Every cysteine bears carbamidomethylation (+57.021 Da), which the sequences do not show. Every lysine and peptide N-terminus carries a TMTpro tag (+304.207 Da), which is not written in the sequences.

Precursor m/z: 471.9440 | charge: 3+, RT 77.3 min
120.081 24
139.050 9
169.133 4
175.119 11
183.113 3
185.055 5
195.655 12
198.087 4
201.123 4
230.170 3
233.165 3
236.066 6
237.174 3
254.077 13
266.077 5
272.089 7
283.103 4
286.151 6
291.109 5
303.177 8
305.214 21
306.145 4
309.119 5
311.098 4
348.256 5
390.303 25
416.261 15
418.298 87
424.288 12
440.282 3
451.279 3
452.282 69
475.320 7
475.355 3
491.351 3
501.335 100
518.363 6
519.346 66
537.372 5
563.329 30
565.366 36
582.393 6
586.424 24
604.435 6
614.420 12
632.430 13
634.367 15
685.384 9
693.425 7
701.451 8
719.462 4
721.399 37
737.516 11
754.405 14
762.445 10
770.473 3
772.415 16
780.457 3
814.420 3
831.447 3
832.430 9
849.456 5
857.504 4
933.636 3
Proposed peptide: FLQSAFLQR
Match confidence: 99%
Chemical formula: C60[13C]7H105N15[15N]2O16
Calculated mass: 1412.8101 Da
Precursor mass error: +0.1 ppm
Intensity explained: 38%
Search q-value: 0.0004
From protein: Phosphatidylinositol 3,4,5-trisphosphate-dependent Rac exchanger 1 protein (Prex1, A0A8I6GLR6)
Residues: 65-73
Taxon: Rattus norvegicus
Peak identities: F immonium (120.081) | y1 (175.119) | y2-NH3 (286.151) | y2 (303.177) | cleaved tag (305.214) | internal SAF (306.145) | y3 (416.261) | a1 (424.288) | b1 (452.282) | a2 (537.372) | y4 (563.329) | b2 (565.366) | y5 (634.367) | b3 (693.425) | y6 (721.399) | b4-H2O (762.445) | b4 (780.457) | y7-H2O (831.447) | y7-NH3 (832.430) | y7 (849.456)

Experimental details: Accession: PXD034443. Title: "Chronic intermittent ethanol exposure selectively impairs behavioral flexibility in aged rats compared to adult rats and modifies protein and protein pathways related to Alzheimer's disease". The sample analysed here came from Rattus norvegicus. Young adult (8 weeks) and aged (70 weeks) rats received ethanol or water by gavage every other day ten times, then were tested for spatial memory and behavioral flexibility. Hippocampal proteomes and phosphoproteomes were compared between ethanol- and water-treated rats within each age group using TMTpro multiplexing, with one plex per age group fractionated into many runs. Recorded for this sample: material: hippocampus; time: aged (70 weeks old at start); tmt mix: ethanol gavage and water gavage rats; fraction: 23. The digesting enzyme was trypsin. The experiment used Q Exactive HF as its mass spectrometer.